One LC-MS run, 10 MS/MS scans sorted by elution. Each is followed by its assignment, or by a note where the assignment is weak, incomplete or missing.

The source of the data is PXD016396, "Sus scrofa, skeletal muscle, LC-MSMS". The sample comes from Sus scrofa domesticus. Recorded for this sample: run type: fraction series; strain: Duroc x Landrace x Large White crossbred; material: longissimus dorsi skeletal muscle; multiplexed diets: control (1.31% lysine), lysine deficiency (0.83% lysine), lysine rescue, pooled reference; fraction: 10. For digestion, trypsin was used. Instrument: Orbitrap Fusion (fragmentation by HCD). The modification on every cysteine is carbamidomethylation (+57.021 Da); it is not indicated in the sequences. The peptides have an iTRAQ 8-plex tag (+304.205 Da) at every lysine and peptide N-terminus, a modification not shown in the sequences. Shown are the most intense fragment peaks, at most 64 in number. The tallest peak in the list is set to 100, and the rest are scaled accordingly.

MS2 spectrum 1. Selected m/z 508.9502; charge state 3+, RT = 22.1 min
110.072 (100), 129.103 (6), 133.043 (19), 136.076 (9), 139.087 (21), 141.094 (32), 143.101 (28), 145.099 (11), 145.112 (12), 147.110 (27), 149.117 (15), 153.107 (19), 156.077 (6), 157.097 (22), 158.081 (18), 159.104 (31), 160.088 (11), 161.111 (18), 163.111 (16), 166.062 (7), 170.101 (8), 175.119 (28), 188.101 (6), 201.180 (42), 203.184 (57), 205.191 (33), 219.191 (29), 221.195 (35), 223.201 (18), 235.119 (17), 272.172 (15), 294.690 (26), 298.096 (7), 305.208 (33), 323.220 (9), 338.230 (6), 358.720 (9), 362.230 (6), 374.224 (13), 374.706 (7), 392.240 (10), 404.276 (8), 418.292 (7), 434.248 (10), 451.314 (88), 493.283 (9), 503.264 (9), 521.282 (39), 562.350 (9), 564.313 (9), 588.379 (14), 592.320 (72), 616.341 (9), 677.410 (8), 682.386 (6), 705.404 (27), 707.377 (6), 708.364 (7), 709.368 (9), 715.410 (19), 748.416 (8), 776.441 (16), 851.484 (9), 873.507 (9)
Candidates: {"SEALACHK isolated at M+1": "99%"}
Theoretical neutral mass: 1522.8387 Da | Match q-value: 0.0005 | Order not shown by the fragments: none
What each peak is: 451.314 (y1), 588.379 (y2), 294.690 (y2++), 374.706 (y3++), 392.240 (b1), 521.282 (b2), 592.320 (b3), 705.404 (b4), 776.441 (b5), 503.264 (b2-H2O), 493.283 (a2), 677.410 (a4), 110.072 (immonium H), 133.043 (immonium C(cam)), 305.208 (intact tag)

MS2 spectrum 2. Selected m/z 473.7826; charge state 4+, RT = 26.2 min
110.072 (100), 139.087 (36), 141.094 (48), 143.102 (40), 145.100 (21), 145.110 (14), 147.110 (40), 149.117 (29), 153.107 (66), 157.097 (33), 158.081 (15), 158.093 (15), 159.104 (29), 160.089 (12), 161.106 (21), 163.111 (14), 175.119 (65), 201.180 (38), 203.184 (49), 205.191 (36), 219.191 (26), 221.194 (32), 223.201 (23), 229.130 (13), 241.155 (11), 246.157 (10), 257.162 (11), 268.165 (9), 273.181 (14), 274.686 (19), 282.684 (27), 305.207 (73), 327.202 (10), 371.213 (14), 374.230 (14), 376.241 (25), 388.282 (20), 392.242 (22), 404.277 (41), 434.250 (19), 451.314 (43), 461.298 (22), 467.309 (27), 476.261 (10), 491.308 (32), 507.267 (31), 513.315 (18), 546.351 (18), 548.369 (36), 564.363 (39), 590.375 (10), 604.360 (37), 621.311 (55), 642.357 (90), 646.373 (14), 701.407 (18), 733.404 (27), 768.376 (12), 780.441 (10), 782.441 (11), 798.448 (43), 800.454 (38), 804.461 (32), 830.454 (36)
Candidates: {"VSHKPSGLVMAR isolated at M+2": "99%"}
Theoretical neutral mass: 1889.1130 Da | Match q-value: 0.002 | Order not shown by the fragments: H3-K4, G7-L8, V9-M10
What each peak is: 175.119 (y1), 246.157 (y2), 476.261 (y4), 646.373 (y6), 733.404 (y7), 830.454 (y8), 404.277 (b1), 491.308 (b2), 158.093 (y1-NH3), 229.130 (y2-NH3), 110.072 (immonium H)

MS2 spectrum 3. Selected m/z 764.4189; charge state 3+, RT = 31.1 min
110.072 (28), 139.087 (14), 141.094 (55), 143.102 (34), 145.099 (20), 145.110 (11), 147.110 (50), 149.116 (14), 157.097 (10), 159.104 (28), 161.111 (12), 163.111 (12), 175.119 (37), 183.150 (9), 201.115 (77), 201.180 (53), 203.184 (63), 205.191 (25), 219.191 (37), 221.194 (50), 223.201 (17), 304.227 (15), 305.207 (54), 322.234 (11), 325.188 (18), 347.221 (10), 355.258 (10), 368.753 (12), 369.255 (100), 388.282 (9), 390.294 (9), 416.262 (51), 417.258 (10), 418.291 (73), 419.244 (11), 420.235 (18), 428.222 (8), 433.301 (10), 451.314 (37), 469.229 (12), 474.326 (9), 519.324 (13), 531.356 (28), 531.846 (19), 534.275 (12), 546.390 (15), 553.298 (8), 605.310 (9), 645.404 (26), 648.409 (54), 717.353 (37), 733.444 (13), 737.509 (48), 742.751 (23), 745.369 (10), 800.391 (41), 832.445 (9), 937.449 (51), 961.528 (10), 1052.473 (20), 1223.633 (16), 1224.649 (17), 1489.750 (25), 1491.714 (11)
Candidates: {"KPLNIDHM(ox)GEDQLR isolated at M+1": "95%"}
Theoretical neutral mass: 2289.2361 Da | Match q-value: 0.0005 | Protein's organism: Sus scrofa | Order not shown by the fragments: P2-L3, I5-D6, H7-M8, G9-D11, Q12-L13
What each peak is: 175.119 (y1), 416.262 (y3), 717.353 (y6), 737.509 (b1), 369.255 (b1++), 474.326 (b3++), 531.356 (b4++), 645.404 (b6++), 800.391 (y7-CH4SO), 937.449 (y8-CH4SO), 1052.473 (y9-CH4SO), 742.751 (prec-CH4SO+++), 325.188 (int. PLN), 553.298 (int. PLNID), 110.072 (immonium H)

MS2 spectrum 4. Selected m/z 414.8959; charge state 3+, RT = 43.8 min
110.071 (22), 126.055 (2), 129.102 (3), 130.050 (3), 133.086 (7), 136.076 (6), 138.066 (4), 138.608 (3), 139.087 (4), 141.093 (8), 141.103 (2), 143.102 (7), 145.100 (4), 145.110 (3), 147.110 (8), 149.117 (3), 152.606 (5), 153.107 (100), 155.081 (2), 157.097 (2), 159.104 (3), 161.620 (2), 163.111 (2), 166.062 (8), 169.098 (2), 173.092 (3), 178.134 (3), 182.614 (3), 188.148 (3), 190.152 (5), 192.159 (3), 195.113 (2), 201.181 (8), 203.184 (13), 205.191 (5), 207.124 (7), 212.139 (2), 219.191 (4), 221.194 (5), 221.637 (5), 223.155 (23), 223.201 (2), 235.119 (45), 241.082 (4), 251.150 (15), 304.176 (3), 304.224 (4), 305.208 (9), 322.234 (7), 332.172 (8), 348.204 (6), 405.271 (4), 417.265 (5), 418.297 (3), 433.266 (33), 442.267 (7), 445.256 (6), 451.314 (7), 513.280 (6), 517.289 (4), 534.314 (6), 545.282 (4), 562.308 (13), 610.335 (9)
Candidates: {"QEAPPHIF": "95%"}
Theoretical neutral mass: 1241.6711 Da | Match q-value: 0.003 | Order not shown by the fragments: P5-F8
What each peak is: 513.280 (y4), 610.335 (y5), 433.266 (b1), 562.308 (b2), 545.282 (b2-NH3), 405.271 (a1), 534.314 (a2), 110.071 (immonium H)

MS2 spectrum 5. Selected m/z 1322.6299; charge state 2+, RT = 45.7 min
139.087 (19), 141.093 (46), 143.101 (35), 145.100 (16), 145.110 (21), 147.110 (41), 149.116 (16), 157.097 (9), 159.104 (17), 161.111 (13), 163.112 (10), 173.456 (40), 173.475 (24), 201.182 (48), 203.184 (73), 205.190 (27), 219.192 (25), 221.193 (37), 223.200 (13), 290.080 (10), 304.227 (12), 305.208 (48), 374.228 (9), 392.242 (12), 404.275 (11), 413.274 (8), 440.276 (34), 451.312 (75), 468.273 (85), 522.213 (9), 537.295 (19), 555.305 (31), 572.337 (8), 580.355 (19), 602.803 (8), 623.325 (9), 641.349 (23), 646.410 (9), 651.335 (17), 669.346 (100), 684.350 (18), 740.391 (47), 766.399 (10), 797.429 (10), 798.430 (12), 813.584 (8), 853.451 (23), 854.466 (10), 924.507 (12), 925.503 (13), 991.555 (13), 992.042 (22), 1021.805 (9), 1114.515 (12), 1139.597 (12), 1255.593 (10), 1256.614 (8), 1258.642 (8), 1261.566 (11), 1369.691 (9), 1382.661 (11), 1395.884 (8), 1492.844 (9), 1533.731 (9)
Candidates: {"YSNPSTCFGGESQAICEK isolated at M+1": "99%"}
Theoretical neutral mass: 2642.2566 Da | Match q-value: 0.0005 | Order not shown by the fragments: S5-C7, G9-E11, S12-Q13, A14-I15
What each peak is: 451.312 (y1), 580.355 (y2), 740.391 (y3), 924.507 (y5), 1139.597 (y7), 1382.661 (y10), 468.273 (b1), 555.305 (b2), 669.346 (b3), 766.399 (b4), 1114.515 (b7), 1261.566 (b8), 537.295 (b2-H2O), 651.335 (b3-H2O), 440.276 (a1), 641.349 (a3), 305.208 (intact tag), 925.503 (y5 iso1)

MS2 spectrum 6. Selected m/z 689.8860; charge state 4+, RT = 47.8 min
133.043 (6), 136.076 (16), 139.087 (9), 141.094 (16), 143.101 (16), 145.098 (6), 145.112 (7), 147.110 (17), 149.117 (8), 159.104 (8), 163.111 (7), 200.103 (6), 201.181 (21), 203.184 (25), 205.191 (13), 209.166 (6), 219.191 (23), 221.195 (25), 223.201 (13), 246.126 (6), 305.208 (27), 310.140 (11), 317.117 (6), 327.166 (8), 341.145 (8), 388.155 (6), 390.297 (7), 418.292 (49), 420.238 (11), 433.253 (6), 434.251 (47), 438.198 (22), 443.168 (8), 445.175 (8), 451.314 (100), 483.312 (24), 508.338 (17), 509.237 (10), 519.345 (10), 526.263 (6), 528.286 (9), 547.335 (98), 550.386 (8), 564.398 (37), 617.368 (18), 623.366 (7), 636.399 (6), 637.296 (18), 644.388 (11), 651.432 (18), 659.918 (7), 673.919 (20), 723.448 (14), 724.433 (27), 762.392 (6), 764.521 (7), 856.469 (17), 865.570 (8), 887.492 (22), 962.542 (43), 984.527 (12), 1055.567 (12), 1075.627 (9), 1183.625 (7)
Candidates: {"DLKPGNLVVN(deam)EDCELK": "50%", "DLKPGNLVVNEDCELK isolated at M+1": "35%"}
Either deamidation, or the instrument picked a heavier isotope.
What each peak is under the best match: 451.314 (y1), 564.398 (y2), 762.392 (y10++), 420.238 (b1), 483.312 (b3++), 617.368 (b6++), 673.919 (b7++), 723.448 (b8++), 133.043 (immonium C(cam))

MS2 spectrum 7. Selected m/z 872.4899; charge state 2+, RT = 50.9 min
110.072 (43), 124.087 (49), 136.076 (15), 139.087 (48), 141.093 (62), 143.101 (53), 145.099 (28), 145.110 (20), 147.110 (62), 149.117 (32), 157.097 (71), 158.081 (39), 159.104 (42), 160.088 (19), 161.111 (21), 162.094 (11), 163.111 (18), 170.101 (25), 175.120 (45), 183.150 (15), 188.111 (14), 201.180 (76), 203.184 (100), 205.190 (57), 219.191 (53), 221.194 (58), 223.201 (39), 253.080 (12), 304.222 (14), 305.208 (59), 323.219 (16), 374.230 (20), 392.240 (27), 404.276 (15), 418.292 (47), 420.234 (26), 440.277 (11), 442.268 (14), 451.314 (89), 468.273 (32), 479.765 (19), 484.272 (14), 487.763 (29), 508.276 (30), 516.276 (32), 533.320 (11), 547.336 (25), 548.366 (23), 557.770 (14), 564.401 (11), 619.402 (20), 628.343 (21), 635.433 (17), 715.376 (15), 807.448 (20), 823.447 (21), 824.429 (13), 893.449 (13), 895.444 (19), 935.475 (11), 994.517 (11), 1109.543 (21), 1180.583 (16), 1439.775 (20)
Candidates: {"SLTCEVDALK": "85%", "something else": "15%"}
Theoretical neutral mass: 1742.9698 Da | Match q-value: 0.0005 | Order not shown by the fragments: L2-E5
What each peak is: 451.314 (y1), 564.401 (y2), 635.433 (y3), 392.240 (b1), 895.444 (b5), 994.517 (b6), 1109.543 (b7), 1180.583 (b8)

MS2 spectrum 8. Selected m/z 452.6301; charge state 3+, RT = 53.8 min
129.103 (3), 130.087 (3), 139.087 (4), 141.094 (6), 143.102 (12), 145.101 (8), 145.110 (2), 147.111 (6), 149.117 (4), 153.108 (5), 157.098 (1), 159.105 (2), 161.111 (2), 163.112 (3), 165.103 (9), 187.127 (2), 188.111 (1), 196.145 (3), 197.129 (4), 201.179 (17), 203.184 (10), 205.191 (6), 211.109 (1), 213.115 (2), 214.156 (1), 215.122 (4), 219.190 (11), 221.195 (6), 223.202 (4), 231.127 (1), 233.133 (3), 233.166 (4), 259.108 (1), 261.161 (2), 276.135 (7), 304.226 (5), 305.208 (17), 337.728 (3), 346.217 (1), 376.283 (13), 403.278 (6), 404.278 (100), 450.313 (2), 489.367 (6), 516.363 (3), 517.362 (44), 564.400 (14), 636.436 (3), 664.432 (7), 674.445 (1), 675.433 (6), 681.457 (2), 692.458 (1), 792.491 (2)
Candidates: unidentified

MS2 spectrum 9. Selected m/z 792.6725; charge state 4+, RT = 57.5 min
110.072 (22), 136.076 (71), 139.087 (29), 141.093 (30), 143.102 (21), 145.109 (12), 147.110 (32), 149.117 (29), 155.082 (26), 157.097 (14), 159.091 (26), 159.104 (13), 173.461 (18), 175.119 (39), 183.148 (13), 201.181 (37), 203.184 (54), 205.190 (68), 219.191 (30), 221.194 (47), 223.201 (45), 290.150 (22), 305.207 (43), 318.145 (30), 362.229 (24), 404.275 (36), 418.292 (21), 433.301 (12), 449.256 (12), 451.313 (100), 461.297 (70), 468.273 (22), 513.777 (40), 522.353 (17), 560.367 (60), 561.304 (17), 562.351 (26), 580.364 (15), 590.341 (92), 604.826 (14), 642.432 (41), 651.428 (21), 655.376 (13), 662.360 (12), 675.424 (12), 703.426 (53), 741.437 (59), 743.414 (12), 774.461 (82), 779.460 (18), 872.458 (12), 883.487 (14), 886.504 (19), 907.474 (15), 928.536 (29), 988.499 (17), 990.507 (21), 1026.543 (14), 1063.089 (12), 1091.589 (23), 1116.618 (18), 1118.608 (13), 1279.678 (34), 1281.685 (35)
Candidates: {"VGEIAPGYVYSEYEKEYEK isolated at M+2": "99%"}
Theoretical neutral mass: 3164.6686 Da | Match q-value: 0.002 | Order not shown by the fragments: P6-G7, Y10-K15
What each peak is: 451.313 (y1), 580.364 (y2), 743.414 (y3), 872.458 (y4), 988.499 (y10++), 404.275 (b1), 461.297 (b2), 590.341 (b3), 703.426 (b4), 774.461 (b5), 928.536 (b7), 1091.589 (b8), 433.301 (a2), 562.351 (a3), 675.424 (a4), 318.145 (int. PGY), 136.076 (immonium Y), 305.207 (intact tag)

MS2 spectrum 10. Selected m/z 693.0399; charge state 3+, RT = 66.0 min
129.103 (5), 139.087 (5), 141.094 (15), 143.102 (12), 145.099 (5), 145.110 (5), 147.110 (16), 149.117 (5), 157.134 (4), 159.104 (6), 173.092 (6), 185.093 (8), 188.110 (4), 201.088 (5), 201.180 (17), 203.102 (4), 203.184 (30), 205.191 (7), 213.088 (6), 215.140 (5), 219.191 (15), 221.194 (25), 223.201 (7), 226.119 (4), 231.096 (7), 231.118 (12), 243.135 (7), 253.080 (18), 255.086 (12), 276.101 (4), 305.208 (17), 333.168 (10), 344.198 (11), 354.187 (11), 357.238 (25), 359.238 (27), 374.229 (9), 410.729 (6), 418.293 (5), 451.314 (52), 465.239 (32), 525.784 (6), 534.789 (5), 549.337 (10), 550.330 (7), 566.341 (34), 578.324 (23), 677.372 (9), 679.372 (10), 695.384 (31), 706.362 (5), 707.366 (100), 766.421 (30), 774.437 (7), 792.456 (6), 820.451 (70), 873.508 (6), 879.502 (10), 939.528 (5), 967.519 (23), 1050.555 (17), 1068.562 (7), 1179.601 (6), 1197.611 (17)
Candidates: {"CLELFTELAEDK isolated at M+1": "99%"}
Theoretical neutral mass: 2075.1070 Da | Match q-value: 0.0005 | Order not shown by the fragments: none
What each peak is: 451.314 (y1), 566.341 (y2), 695.384 (y3), 766.421 (y4), 879.502 (y5), 465.239 (b1), 578.324 (b2), 707.366 (b3), 820.451 (b4), 967.519 (b5), 1068.562 (b6), 1197.611 (b7), 677.372 (y3-H2O), 1050.555 (b6-H2O), 1179.601 (b7-H2O), 550.330 (a2), 679.372 (a3), 792.456 (a4), 939.528 (a5), 173.092 (int. AE-CO), 201.088 (int. AE), 203.102 (int. TE-CO), 213.088 (int. TE-H2O), 231.096 (int. TE), 243.135 (int. LE)